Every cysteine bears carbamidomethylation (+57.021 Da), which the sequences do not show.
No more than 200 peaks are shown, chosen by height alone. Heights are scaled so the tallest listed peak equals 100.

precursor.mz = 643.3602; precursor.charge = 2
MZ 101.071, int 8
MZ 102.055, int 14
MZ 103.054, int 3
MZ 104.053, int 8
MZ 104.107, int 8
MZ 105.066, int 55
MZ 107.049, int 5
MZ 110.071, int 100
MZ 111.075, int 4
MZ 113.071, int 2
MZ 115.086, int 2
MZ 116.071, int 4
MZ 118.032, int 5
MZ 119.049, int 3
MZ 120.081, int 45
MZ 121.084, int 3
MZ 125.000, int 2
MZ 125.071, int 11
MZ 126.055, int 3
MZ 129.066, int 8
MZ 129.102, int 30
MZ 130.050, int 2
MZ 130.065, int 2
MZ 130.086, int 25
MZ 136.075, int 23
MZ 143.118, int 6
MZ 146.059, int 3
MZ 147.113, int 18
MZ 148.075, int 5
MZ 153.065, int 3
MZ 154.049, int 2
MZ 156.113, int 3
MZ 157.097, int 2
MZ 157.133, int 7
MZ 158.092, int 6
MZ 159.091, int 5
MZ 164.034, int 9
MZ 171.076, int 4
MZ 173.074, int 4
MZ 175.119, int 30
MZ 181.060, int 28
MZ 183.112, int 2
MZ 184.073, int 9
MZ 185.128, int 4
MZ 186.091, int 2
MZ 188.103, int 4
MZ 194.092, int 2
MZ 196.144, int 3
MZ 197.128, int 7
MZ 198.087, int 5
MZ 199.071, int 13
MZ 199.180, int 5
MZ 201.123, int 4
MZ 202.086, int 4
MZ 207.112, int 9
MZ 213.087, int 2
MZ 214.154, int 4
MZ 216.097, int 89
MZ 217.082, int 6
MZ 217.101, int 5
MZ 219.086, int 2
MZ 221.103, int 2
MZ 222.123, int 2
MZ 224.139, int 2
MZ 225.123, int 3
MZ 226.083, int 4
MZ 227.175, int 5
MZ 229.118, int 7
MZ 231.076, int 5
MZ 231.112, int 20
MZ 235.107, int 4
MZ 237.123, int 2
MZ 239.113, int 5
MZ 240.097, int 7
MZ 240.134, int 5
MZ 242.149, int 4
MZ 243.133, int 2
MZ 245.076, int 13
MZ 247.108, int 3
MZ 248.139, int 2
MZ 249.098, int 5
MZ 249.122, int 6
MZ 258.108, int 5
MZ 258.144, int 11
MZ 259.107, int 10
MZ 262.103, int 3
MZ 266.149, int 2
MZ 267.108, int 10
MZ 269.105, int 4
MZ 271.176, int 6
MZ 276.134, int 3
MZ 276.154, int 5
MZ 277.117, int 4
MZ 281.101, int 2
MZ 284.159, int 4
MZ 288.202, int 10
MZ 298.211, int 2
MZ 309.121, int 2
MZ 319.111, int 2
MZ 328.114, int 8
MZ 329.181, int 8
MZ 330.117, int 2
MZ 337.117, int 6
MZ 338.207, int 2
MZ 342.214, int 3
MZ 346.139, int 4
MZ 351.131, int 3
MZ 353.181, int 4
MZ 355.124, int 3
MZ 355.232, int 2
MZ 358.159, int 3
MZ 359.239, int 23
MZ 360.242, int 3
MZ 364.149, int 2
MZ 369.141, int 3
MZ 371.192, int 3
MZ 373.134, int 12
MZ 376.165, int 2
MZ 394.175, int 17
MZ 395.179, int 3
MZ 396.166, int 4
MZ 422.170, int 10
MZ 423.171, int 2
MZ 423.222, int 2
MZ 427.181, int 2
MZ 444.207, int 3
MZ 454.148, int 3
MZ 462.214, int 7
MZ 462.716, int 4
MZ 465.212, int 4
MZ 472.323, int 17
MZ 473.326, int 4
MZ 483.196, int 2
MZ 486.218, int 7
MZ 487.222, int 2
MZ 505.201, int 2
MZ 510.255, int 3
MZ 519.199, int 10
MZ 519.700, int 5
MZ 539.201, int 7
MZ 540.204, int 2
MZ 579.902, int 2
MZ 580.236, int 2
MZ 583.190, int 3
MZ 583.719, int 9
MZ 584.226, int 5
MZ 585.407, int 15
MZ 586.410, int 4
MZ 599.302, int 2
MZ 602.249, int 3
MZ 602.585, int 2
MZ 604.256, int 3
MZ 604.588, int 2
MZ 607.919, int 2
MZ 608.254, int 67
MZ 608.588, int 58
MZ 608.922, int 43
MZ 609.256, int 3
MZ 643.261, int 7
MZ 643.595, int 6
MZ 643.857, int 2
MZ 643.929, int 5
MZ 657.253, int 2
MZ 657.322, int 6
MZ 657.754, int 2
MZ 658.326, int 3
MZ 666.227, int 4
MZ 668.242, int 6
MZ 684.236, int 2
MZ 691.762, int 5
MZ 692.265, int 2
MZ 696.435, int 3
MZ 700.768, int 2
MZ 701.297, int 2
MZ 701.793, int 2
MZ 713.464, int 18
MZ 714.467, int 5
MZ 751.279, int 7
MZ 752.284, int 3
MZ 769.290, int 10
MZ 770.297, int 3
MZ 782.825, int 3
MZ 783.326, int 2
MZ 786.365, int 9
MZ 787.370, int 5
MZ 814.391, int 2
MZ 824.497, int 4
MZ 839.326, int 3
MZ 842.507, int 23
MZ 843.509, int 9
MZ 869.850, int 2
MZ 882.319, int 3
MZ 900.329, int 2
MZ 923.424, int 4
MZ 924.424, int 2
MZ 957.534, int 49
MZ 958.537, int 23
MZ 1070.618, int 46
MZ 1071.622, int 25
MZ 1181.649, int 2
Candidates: {"SQIDEQLLAIR": "99%"}
Modifications: none | Formula: C55H96N16O19 | Precursor mass error: +1.6 ppm | Matched intensity: 31% | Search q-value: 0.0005 | Observed mass: 1284.706 Da
Labelled peaks: 175.119: y1; 288.202: y2; 359.239: y3; 472.323: y4; 585.407: y5; 713.464: y6; 842.507: y7; 957.534: y8; 1070.618: y9; 216.097: b2; 329.181: b3; 444.207: b4; 814.391: b7; 158.092: y1-17; 271.176: y2-17; 342.214: y3-17; 696.435: y6-17; 824.497: y7-18; 1181.649: y10-17; 198.087: b2-18; 199.071: b2-17; 427.181: b4-17; 188.103: a2; 298.211: internal LLA; 353.181: internal EQL-18; 355.124: internal DEQ-18; 355.232: internal QLL; 358.159: internal IDE; 371.192: internal EQL; 373.134: internal DEQ; 486.218: internal QIDE; 101.071: imm Q; 102.055: imm E; 217.101: b2 isotope; 360.242: y3 isotope; 473.326: y4 isotope; 487.222: internal QIDE isotope; 586.410: y5 isotope; 714.467: y6 isotope; 843.509: y7 isotope; 958.537: y8 isotope; 1071.622: y9 isotope

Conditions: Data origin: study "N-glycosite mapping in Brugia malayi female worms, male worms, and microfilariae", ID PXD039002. Sample: Brugia malayi. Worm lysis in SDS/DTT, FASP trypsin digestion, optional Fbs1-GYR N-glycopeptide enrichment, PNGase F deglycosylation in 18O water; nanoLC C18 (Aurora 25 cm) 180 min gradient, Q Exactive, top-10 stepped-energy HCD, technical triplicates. Conditions of this sample: material: microfilariae; time: microfilariae; treatment: PNGase F deglycosylation in 18O water; extract: total tryptic peptides (no enrichment). Protease used: trypsin. Precursors were fragmented using HCD; instrument: Q Exactive.